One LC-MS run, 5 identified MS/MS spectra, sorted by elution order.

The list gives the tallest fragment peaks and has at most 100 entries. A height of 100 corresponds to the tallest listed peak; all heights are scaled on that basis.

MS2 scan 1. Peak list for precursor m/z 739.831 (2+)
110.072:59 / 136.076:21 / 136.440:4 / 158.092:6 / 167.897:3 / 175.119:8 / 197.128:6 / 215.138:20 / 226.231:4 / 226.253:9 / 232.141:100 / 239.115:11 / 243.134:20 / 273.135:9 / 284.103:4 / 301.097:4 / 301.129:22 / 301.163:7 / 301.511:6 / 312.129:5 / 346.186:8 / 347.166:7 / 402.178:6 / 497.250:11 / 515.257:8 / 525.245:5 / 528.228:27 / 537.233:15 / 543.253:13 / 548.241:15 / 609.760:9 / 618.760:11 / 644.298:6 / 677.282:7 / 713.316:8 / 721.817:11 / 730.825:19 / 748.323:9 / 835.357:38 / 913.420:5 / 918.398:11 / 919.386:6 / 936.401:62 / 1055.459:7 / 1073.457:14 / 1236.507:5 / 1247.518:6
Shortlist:
1. ELYHTSAESNN(+0.98)GR (99%)
Observed mass: 1477.647 Da
Fragment ions: 110.072 (immonium H), 136.076 (immonium Y), 158.092 (y1-NH3), 175.119 (y1), 215.138 (a2), 232.141 (y2), 239.115 (internal HT), 243.134 (b2), 273.135 (internal YH-CO), 301.129 (internal YH), 347.166 (y3), 402.178 (internal YHT), 515.257 (a4), 525.245 (b4-H2O), 528.228 (y10-H2O^2+), 537.233 (y10^2+), 543.253 (b4), 548.241 (y5), 609.760 (y11-H2O^2+), 618.760 (y11^2+), 644.298 (b5), 677.282 (y6), 713.316 (b6-H2O), 730.825 (precursor-H2O^2+), 748.323 (y7), 835.357 (y8), 918.398 (y9-H2O), 919.386 (y9-NH3), 936.401 (y9), 1055.459 (y10-H2O), 1073.457 (y10), 1236.507 (y11), 1247.518 (b11)

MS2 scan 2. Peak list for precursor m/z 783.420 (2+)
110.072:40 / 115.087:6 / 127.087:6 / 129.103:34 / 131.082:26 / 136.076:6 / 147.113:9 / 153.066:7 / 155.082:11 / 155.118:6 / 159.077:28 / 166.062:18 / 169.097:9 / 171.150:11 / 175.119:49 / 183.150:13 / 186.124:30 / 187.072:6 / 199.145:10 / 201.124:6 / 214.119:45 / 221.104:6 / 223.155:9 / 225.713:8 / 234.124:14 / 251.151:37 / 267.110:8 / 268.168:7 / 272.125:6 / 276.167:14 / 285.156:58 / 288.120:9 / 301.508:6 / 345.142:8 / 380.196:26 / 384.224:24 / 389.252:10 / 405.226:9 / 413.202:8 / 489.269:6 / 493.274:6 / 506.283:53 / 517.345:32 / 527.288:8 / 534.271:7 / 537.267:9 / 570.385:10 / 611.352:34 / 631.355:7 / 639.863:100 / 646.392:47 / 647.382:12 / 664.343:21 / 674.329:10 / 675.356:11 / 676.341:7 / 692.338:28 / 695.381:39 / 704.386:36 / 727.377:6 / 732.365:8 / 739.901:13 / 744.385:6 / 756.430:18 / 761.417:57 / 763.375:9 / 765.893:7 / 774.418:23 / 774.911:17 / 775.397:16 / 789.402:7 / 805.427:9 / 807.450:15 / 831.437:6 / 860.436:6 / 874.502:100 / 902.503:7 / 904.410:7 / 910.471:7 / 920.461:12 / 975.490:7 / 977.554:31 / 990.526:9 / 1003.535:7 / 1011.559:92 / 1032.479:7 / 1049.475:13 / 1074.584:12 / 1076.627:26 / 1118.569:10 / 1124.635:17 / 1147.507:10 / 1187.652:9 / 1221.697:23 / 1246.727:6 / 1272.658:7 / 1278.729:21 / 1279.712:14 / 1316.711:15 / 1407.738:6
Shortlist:
1. SAEGPLHLDEKLTR (99%)
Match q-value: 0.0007; Protein's organism: Streptomyces peucetius; Observed mass: 1564.825 Da
Fragment ions: 110.072 (immonium H), 127.087 (internal GP-CO), 131.082 (a2), 155.082 (internal GP), 159.077 (b2), 175.119 (y1), 187.072 (internal EG), 223.155 (internal LH-CO), 251.151 (internal LH), 268.168 (internal GPL), 276.167 (y2), 288.120 (b3), 345.142 (b4), 389.252 (y3), 405.226 (internal GPLH), 506.283 (y8^2+), 517.345 (y4), 537.267 (b6-H2O), 611.352 (y10^2+), 631.355 (y11-NH3^2+), 639.863 (y11^2+), 646.392 (y5), 664.343 (a7), 674.329 (b7-H2O), 692.338 (b7), 695.381 (y12-H2O^2+), 704.386 (y12^2+), 739.901 (y13^2+), 744.385 (y6-NH3), 761.417 (y6), 774.418 (precursor-H2O^2+), 774.911 (precursor-NH3^2+), 805.427 (b8), 874.502 (y7), 1011.559 (y8), 1124.635 (y9), 1221.697 (y10), 1272.658 (b12-H2O), 1278.729 (y11)

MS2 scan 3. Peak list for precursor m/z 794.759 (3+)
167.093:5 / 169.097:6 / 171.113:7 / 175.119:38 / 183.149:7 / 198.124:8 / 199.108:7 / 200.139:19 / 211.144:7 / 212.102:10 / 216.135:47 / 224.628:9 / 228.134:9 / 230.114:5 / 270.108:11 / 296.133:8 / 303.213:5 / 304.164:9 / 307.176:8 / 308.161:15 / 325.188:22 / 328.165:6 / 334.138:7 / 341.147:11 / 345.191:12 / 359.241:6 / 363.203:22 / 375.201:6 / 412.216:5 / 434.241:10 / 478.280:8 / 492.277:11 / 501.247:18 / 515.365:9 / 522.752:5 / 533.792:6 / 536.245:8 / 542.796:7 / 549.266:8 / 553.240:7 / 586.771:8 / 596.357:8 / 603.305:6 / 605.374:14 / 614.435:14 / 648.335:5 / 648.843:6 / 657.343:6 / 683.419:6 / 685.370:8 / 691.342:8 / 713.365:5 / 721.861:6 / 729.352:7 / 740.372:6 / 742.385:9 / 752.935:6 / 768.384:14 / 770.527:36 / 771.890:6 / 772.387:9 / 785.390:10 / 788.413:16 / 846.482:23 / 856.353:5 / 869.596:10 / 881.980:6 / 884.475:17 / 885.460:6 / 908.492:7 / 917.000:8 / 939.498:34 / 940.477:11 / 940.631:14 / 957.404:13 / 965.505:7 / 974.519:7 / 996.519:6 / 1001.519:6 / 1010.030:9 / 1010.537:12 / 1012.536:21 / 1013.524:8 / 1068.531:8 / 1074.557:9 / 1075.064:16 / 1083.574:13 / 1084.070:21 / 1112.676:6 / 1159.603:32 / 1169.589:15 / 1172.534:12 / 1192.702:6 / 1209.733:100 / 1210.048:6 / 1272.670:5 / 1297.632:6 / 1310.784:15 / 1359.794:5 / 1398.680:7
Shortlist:
1. SKFADAAADGHTPGDAVGVVVLKR as its M+1 isotope (99%)
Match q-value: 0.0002; Observed mass: 2381.255 Da (M+1 peak)
Fragment ions: 171.113 (internal AV), 175.119 (y1), 198.124 (b2-H2O), 199.108 (b2-NH3), 200.139 (y3-NH3^2+), 216.135 (b2), 228.134 (internal AVG), 270.108 (internal PGD), 296.133 (internal GHT), 303.213 (y2), 334.138 (internal FAD), 341.147 (internal PGDA), 345.191 (b3-H2O), 363.203 (b3), 434.241 (b4), 515.365 (y4), 536.245 (b11^2+), 549.266 (b5), 586.771 (b12^2+), 596.357 (y12-H2O^2+), 605.374 (y12^2+), 614.435 (y5), 691.342 (b7), 752.935 (y15^2+), 770.527 (y7), 788.413 (precursor-H2O^3+), 869.596 (y8), 908.492 (y19-NH3^2+), 917.000 (y19^2+), 940.631 (y9), 965.505 (y20-H2O^2+), 974.519 (y20^2+), 1001.519 (y21-NH3^2+), 1010.030 (y21^2+), 1010.537 (y21^2+ iso1), 1074.557 (y22-H2O^2+), 1075.064 (y22-NH3^2+), 1083.574 (y22^2+), 1084.070 (y22^2+ iso1), 1112.676 (y11), 1172.534 (b12), 1192.702 (y12-NH3), 1209.733 (y12), 1310.784 (y13)

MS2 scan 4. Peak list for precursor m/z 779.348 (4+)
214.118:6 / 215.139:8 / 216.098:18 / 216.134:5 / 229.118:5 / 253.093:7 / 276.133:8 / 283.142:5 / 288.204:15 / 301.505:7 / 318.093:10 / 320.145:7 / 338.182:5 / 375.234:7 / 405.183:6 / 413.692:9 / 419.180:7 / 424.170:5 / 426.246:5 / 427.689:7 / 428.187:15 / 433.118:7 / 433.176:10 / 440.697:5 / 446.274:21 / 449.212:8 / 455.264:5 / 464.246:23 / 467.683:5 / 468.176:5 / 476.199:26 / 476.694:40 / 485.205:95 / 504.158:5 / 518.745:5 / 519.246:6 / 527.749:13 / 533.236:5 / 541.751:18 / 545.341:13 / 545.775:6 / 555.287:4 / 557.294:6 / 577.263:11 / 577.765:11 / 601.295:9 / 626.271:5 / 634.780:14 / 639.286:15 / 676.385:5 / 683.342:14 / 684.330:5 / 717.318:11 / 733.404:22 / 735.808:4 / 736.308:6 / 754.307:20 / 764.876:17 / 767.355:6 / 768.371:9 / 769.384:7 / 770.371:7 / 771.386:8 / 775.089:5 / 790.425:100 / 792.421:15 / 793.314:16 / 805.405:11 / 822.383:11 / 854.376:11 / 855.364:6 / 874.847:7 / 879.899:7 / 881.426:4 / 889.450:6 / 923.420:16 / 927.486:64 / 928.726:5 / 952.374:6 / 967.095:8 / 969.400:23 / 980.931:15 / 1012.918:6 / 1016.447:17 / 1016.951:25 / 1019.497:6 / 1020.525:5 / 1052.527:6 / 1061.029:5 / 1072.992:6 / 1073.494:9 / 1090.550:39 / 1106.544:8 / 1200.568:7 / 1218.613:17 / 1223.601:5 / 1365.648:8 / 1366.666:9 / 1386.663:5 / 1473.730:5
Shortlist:
1. NTDTREHDIADSDDYFQYHGGMVATVR as its M+1 isotope (99%)
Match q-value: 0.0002; Protein's organism: Streptomyces peucetius; Observed mass: 3113.363 Da (M+1 peak)
Fragment ions: 216.098 (b2), 229.118 (internal DI), 253.093 (internal HD), 276.133 (internal FQ), 318.093 (internal DSD), 375.234 (y3), 419.180 (b7-NH3^2+), 427.689 (b7^2+), 428.187 (b7^2+ iso1), 433.118 (internal DSDD), 446.274 (y4), 464.246 (y9^2+), 476.199 (b8-H2O^2+), 476.694 (b8-NH3^2+), 485.205 (b8^2+), 533.236 (b9-NH3^2+), 541.751 (b9^2+), 545.341 (y5), 545.775 (y10^2+), 577.263 (b10^2+), 577.765 (b10^2+ iso1), 601.295 (y11-NH3^2+), 626.271 (b11-NH3^2+), 634.780 (b11^2+), 676.385 (y6), 683.342 (y12^2+), 717.318 (b6), 733.404 (y7), 735.808 (b13^2+), 736.308 (b13^2+ iso1), 764.876 (y13^2+), 790.425 (y8), 793.314 (b14^2+), 822.383 (y14^2+), 854.376 (b7), 874.847 (b15^2+), 879.899 (y15^2+), 923.420 (y16^2+), 927.486 (y9), 952.374 (b8-NH3), 969.400 (b8), 980.931 (y17^2+), 1016.447 (y18^2+), 1016.951 (y18^2+ iso1), 1072.992 (y19^2+), 1073.494 (y19^2+ iso1), 1090.550 (y10), 1218.613 (y11)

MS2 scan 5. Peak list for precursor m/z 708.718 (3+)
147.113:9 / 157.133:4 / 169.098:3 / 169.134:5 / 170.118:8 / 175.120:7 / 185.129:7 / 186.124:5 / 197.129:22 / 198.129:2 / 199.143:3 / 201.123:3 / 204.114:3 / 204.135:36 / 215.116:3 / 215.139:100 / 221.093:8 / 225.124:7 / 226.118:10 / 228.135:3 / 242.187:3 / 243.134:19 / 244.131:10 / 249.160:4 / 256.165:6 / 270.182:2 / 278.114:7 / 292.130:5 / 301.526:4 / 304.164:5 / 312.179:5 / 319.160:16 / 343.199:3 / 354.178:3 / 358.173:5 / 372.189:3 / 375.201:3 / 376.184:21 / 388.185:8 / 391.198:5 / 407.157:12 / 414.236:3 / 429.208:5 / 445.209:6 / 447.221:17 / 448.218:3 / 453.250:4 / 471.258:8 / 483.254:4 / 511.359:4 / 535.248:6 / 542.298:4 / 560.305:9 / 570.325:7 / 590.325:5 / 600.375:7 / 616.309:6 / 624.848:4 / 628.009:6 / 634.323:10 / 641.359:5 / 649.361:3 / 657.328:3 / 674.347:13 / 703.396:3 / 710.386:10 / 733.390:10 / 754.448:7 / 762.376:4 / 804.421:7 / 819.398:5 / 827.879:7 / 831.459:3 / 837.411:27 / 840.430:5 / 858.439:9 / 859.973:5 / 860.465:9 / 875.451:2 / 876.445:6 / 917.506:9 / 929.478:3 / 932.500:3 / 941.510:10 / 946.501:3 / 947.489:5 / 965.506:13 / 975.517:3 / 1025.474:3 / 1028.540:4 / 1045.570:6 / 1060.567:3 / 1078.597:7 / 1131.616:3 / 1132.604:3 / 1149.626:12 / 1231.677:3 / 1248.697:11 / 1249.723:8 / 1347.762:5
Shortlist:
1. EIYGADKVVALKYNLAGN(+0.98)GK (99%)
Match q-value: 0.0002; Protein's organism: Streptomyces peucetius; Observed mass: 2123.132 Da
Fragment ions: 147.113 (y1), 157.133 (internal AL-CO), 185.129 (internal AL), 186.124 (y2-H2O), 199.143 (internal VV), 204.135 (y2), 215.139 (a2), 221.093 (internal YG), 225.124 (b2-H2O), 228.135 (internal NL), 242.187 (internal LK), 243.134 (b2), 244.131 (internal DK), 270.182 (internal VVA), 278.114 (internal YN), 292.130 (internal YGA), 319.160 (y3), 343.199 (internal DKV), 358.173 (y4-H2O), 372.189 (internal GADK), 376.184 (y4), 388.185 (b3-H2O), 391.198 (internal YNL), 407.157 (internal YGAD), 414.236 (internal ADKV), 445.209 (b4-H2O), 447.221 (y5), 483.254 (y9^2+), 560.305 (y6), 624.848 (y12^2+), 628.009 (y18^3+), 657.328 (y7-NH3), 674.347 (y7), 831.459 (y16^2+), 837.411 (y8), 858.439 (b8-H2O), 859.973 (y17^2+), 876.445 (b8), 932.500 (y18-H2O^2+), 941.510 (y18^2+), 965.506 (y9), 975.517 (b9), 1028.540 (b10-H2O), 1078.597 (y10), 1132.604 (y11-NH3), 1149.626 (y11), 1231.677 (y12-NH3), 1248.697 (y12), 1347.762 (y13)

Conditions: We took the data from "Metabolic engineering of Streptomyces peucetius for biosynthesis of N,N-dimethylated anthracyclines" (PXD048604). Biological source: Streptomyces peucetius subsp. caesius. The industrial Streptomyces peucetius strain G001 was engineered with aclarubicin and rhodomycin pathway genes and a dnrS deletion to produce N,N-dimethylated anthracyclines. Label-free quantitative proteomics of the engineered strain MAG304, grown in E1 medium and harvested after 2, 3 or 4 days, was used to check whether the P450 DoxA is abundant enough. Biomass lysed in SDS buffer, chloroform-methanol precipitation, RapiGest, DTT/iodoacetamide, trypsin digestion, StageTip C18 desalting; nanoLC (HSS T3 C18) on Q Exactive HF, positive DDA, MaxQuant LFQ. The proteins were cleaved with trypsin. For these measurements the instrument was Q Exactive HF and fragmentation was done by HCD.